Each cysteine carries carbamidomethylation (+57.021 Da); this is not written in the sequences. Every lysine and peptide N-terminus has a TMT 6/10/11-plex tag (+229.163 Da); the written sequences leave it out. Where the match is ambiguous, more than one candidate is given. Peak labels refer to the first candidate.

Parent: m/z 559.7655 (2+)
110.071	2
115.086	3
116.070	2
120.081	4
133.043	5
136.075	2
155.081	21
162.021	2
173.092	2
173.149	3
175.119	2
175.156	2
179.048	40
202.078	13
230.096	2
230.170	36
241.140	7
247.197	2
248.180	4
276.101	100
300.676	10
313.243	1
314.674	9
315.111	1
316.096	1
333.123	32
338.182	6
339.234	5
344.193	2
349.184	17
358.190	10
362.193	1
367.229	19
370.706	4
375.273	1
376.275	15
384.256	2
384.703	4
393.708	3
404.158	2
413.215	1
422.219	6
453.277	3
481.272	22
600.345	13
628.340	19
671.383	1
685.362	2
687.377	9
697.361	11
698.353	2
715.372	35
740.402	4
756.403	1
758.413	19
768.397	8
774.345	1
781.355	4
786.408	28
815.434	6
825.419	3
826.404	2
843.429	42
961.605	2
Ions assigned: 110.071 is Imm-H; 120.081 is Imm-F; 133.043 is Imm-C(cam); 155.081 is internal-GP; 179.048 is y1; 230.170 is tag ion; 276.101 is y2; 315.111 is y3-H2O; 333.123 is y3; 339.234 is a1; 349.184 is b4-H2O^2; 358.190 is b4^2; 367.229 is b1; 384.703 is b5-H2O^2; 393.708 is b5^2; 404.158 is y4; 413.215 is b6-H2O^2; 422.219 is b6^2; 453.277 is a2; 481.272 is b2; 600.345 is a3; 628.340 is b3; 687.377 is a4; 697.361 is b4-H2O; 715.372 is b4; 758.413 is a5; 768.397 is b5-H2O; 786.408 is b5; 815.434 is a6; 825.419 is b6-H2O; 826.404 is b6-NH3; 843.429 is b6
Putative IDs:
1) HNFSAGPC, 99%
Formula: C45[13C]4H72N13[15N]O14S | Intensity explained: 82% | Bond coverage: 7 of 7 | Neutral mass: 1117.516 Da | Peptide ends: one end was not made by the enzyme | Order taken from the database: none

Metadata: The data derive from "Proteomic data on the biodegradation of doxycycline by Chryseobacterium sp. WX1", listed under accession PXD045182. The sample was taken from Chryseobacterium sp. P567. Sample details: strain: WX1; material: cells; time: 24 h; medium: doxycycline degradation medium. Enzyme used for proteolysis: trypsin. Instrument used: Orbitrap Exploris 480. Fragmentation used: HCD.